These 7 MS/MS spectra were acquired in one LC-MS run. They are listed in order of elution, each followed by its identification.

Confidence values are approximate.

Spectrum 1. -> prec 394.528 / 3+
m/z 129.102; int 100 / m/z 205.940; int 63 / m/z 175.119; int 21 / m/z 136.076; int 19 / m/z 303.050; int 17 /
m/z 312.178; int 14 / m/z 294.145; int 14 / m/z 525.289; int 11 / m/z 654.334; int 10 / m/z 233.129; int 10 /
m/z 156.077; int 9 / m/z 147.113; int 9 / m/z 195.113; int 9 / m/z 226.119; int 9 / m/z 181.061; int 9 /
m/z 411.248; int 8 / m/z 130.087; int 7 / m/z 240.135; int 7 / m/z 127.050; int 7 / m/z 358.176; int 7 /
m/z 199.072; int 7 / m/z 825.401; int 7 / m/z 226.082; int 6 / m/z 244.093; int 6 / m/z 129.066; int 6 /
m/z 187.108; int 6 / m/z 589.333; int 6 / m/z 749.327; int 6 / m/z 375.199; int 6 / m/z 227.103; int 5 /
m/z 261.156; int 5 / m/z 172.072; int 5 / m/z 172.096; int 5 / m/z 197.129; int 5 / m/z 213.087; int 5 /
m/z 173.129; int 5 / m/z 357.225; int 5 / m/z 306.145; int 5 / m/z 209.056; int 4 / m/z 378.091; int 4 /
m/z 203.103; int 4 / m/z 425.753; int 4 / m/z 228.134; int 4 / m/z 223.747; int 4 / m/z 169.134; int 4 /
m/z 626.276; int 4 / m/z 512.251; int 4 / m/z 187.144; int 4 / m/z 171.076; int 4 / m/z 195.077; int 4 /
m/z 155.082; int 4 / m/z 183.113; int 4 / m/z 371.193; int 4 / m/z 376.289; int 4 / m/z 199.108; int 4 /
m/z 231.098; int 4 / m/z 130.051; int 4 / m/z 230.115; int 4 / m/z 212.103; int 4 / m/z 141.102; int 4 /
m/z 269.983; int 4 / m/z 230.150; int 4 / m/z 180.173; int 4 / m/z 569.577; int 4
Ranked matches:
1) ENLGNENVHR (strong)
Modifications: none
Peak annotations: 175.119 y1 | 312.178 y2 | 411.248 y3 | 525.289 y4 | 654.334 y5 | 825.401 y7 | 244.093 b2 | 226.082 b2-H2O

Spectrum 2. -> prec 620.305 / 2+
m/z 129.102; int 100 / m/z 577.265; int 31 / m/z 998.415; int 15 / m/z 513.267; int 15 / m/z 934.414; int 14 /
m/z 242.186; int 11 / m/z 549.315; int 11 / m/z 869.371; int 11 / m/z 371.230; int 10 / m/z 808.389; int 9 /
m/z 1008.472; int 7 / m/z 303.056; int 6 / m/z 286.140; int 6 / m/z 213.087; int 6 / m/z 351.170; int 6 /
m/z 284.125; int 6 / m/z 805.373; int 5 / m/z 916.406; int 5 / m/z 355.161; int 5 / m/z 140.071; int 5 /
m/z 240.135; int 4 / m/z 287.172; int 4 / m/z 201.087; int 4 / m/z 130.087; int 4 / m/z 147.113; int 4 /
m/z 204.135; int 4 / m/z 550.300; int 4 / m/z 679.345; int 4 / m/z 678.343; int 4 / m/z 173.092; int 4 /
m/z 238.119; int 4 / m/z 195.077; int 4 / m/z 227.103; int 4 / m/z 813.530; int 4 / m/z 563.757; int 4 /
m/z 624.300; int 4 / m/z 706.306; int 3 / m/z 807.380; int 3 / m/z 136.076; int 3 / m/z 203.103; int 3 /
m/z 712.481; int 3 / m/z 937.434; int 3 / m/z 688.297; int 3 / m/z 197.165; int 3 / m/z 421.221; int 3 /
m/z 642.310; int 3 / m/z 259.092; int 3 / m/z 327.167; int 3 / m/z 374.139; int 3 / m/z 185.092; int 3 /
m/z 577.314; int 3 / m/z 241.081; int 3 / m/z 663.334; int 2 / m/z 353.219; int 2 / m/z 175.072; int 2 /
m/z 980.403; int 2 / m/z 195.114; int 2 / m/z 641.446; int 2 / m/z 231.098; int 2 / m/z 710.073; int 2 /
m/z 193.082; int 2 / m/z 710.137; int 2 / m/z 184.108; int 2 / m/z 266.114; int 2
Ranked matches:
1) LKEYEPEM(ox)GK (very strong)
Modifications: oxidation on M8
Peak annotations: 147.113 y1 | 204.135 y2 | 351.170 y3 | 577.265 y5 | 706.306 y6 | 869.371 y7 | 998.415 y8 | 563.757 y9(2+) | 242.186 b2 | 371.230 b3 | 663.334 b5 | 129.102 y1-H2O | 130.087 y1-NH3 | 287.172 y3-CH4SO | 513.267 y5-CH4SO | 642.310 y6-CH4SO | 688.297 y6-H2O | 805.373 y7-CH4SO | 934.414 y8-CH4SO | 980.403 y8-H2O | 353.219 b3-H2O | 374.139 internal PEM(ox) | 136.076 imm Y

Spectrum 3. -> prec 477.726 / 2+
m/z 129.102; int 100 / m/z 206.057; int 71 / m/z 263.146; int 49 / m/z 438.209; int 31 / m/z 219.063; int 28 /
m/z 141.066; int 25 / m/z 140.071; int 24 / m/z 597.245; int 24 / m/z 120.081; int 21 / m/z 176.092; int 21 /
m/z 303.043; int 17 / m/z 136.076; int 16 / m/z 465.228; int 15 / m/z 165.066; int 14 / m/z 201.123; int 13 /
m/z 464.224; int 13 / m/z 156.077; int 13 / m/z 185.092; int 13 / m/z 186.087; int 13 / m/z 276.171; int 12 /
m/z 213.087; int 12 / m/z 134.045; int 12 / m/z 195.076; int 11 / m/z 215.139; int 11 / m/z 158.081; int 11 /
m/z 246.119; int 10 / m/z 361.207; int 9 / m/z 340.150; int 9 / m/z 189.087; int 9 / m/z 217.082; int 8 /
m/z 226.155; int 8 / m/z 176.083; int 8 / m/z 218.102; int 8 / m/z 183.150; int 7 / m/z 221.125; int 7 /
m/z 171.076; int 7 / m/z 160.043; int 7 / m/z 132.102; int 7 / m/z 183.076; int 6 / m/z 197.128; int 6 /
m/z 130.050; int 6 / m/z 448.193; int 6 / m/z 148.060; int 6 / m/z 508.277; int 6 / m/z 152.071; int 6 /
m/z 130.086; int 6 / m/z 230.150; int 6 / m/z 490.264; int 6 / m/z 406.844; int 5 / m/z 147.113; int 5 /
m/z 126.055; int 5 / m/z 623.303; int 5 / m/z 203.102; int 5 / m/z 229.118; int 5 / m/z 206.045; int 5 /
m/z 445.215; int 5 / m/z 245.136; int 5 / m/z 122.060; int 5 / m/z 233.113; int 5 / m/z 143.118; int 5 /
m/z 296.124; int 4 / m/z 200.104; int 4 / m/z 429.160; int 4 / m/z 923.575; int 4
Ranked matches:
1) ETTDFKVD (strong)
Modifications: none
Peak annotations: 134.045 y1 | 233.113 y2 | 361.207 y3 | 508.277 y4 | 623.303 y5 | 490.264 y4-H2O | 213.087 b2-H2O | 429.160 b4-H2O | 203.102 a2 | 120.081 imm F

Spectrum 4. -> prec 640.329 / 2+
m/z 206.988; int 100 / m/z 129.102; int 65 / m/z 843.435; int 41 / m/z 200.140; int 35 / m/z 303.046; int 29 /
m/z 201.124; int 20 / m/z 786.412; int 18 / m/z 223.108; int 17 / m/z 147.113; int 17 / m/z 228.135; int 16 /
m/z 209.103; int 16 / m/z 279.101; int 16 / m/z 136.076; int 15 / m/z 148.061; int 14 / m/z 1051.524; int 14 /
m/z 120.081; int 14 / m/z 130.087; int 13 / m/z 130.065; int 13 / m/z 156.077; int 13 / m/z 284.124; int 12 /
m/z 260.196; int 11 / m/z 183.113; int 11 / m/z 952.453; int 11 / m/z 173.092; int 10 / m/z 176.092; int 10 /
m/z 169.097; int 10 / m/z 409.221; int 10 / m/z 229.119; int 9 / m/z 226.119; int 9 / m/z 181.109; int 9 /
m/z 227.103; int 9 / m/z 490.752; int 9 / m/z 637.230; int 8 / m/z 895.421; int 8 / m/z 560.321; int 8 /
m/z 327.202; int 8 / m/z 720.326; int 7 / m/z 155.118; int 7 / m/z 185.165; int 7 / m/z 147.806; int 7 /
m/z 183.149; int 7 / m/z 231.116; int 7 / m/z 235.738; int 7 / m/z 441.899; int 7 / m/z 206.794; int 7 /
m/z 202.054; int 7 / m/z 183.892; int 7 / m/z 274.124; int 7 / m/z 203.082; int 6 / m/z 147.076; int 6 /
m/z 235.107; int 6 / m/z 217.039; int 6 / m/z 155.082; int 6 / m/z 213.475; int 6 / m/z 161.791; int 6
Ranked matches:
1) VEAHGPEWNLK (very strong)
Modifications: none
Peak annotations: 147.113 y1 | 260.196 y2 | 560.321 y4 | 786.412 y6 | 843.435 y7 | 490.752 y8(2+) | 1051.524 y9 | 229.119 b2 | 720.326 b7 | 129.102 y1-H2O | 130.087 y1-NH3 | 201.124 a2 | 284.124 internal GPE

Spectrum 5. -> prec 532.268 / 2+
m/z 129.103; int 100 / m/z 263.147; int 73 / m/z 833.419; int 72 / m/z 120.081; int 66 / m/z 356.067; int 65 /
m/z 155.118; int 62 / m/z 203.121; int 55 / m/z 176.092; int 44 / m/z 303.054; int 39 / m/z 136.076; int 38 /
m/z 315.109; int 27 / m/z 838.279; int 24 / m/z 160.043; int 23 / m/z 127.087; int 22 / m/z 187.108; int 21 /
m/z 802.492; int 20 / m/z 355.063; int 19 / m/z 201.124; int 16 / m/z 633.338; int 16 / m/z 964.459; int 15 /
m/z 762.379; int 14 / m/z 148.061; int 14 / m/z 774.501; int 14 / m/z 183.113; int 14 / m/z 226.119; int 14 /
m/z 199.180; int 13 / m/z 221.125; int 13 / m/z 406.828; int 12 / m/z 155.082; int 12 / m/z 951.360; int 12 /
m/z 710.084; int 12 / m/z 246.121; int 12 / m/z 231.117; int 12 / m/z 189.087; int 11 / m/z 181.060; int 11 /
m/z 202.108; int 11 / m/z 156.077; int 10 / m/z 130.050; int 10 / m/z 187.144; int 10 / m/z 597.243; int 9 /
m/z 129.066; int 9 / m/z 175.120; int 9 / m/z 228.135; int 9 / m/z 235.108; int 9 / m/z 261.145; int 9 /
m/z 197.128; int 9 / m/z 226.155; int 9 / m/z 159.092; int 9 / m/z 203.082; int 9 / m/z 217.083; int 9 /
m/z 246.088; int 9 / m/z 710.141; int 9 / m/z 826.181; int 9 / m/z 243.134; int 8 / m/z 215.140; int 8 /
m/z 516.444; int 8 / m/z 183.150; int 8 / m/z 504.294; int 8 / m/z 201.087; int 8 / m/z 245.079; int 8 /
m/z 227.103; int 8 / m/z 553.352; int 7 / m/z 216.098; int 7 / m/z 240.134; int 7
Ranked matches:
1) VMAEERVVM (strong)
Modifications: none
Peak annotations: 504.294 y4 | 633.338 y5 | 762.379 y6 | 833.419 y7 | 964.459 y8 | 231.117 b2 | 203.121 a2

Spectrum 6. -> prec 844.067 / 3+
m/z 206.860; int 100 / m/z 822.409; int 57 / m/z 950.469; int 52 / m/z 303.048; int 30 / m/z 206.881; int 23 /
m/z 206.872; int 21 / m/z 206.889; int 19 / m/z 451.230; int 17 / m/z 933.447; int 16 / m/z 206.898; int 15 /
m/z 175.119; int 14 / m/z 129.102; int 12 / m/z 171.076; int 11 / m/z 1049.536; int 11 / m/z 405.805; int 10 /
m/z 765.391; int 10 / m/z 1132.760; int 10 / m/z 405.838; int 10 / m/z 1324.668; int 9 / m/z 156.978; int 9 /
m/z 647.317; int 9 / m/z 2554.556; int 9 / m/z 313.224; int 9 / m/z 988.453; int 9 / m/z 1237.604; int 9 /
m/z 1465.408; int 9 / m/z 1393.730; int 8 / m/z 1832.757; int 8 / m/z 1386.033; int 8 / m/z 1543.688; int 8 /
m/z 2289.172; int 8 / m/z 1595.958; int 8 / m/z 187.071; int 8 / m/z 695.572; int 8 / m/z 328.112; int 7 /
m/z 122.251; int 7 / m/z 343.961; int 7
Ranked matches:
1) ESEDVSNKVSMSSTVQGSNIFER (strong)
Modifications: none
Peak annotations: 175.119 y1 | 451.230 y3 | 765.391 y6 | 822.409 y7 | 950.469 y8 | 1049.536 y9 | 1237.604 y11 | 1324.668 y12 | 988.453 b9 | 933.447 y8-NH3 | 328.112 b3-H2O

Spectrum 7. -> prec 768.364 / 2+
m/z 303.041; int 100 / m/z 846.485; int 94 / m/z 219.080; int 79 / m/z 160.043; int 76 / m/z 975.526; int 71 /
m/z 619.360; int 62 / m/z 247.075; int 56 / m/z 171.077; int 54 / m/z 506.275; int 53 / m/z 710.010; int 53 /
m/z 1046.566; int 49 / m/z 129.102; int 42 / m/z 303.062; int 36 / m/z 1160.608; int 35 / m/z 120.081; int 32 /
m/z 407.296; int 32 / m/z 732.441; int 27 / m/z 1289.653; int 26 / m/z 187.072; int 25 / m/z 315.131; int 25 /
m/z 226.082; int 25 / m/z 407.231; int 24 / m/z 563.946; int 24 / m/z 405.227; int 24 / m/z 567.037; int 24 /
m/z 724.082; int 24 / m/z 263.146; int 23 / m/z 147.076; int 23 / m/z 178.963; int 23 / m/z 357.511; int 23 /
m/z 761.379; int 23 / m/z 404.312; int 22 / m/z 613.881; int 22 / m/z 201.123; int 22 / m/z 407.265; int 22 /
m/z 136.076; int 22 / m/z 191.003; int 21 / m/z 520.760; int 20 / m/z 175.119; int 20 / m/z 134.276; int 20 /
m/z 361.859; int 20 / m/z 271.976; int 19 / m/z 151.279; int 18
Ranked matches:
1) DMENAENILTVMR (very strong)
Modifications: none
Peak annotations: 175.119 y1 | 405.227 y3 | 506.275 y4 | 619.360 y5 | 732.441 y6 | 846.485 y7 | 975.526 y8 | 1046.566 y9 | 1160.608 y10 | 1289.653 y11 | 247.075 b2 | 219.080 a2 | 315.131 internal ENA

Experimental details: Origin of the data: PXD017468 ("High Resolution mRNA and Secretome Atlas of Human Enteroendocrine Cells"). Organism: Homo sapiens. The sample: material: organoid conditioned medium; treatment: forskolin; dose: 10 µM; time: 24 h secretion after 5 days differentiation; extract: 10 kDa filtrate, endogenous peptides. Protein cleavage by trypsin. MS instrument: Q Exactive HF | fragmentation: HCD.